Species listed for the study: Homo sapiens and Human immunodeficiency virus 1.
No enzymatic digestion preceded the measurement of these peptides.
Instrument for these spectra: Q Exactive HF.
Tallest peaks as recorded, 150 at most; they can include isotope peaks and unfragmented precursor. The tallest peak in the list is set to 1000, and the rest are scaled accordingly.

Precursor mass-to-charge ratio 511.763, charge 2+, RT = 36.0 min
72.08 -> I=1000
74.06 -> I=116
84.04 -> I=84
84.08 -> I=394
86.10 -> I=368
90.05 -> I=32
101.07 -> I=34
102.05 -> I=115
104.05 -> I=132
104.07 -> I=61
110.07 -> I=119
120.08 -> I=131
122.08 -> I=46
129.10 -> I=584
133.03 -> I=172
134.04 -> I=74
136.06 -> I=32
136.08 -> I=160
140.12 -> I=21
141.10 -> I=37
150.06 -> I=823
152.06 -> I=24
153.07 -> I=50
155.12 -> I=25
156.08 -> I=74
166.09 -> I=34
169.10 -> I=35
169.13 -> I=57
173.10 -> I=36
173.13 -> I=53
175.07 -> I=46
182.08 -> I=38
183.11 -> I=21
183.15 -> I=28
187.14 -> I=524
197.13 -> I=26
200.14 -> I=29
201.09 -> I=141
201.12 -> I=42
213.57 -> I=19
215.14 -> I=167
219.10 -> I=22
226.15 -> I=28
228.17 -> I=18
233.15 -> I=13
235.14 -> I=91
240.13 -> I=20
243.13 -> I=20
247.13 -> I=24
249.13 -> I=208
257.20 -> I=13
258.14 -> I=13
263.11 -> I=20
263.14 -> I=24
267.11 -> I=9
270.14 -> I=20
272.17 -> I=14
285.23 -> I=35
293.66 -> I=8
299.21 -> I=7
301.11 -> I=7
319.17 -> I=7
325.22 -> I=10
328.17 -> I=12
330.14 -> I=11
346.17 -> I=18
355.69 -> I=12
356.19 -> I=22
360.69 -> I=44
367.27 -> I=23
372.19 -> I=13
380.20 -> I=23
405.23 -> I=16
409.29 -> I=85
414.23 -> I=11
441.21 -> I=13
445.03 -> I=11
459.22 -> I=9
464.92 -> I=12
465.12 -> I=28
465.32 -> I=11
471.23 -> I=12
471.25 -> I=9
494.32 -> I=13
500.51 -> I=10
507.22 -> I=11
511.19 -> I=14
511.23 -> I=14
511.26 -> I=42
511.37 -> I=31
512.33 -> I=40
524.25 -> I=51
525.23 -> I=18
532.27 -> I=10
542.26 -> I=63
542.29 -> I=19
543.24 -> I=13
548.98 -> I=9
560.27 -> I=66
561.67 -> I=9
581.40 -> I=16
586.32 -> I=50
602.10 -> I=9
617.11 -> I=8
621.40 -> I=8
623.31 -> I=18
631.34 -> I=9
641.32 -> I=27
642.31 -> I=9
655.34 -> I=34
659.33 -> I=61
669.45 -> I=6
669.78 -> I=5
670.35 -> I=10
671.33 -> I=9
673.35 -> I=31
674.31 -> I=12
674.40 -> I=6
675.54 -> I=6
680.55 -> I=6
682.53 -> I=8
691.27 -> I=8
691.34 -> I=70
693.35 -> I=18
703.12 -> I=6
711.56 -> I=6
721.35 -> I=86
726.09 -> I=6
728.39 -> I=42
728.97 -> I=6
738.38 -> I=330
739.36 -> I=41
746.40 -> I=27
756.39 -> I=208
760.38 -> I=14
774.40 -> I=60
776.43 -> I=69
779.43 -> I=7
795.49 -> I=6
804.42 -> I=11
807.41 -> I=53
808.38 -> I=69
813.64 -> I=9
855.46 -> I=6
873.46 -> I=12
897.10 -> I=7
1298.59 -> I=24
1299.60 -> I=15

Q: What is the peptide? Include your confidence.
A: TIKENSTVM
Reliability: confident, 98%

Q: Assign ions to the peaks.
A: imm V at 72.08; y1 at 150.06; a2 at 187.14; imm K-NH3 at 84.08; imm L/I at 86.10; y2 at 249.13; b7-H2O at 756.39; b2 at 215.14; imm M at 104.05; a1 at 74.06; imm E at 102.05; imm E-H2O at 84.04; y7 at 808.38; b7 at 774.40; internal-TV-CO at 173.13; b5 at 586.32; internal-TV at 201.12; b6-H2O at 655.34; b6 at 673.35; a7 at 746.40; b2-H2O at 197.13; internal-TV-H2O at 183.11; internal-KE-H2O at 240.13; internal-KEN at 372.19; internal-KE at 258.14; b8 at 873.46; b6-H2O++ at 328.17; b3-H2O at 325.22; internal-KENS at 459.22; b5++ at 293.66; b8-H2O at 855.46

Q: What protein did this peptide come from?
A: Very large A-kinase anchor protein (CRYBG3, Q68DQ2, Homo sapiens), residues 407 to 415.

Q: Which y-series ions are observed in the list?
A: y1, y2 and y7.

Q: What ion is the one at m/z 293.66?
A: The ion observed at m/z 293.66 is b5++. It represents the first 5 residues (TIKEN), charge 2+.

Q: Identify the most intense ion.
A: The peak at m/z 72.08 belongs to imm V, i.e. the immonium ion of valine.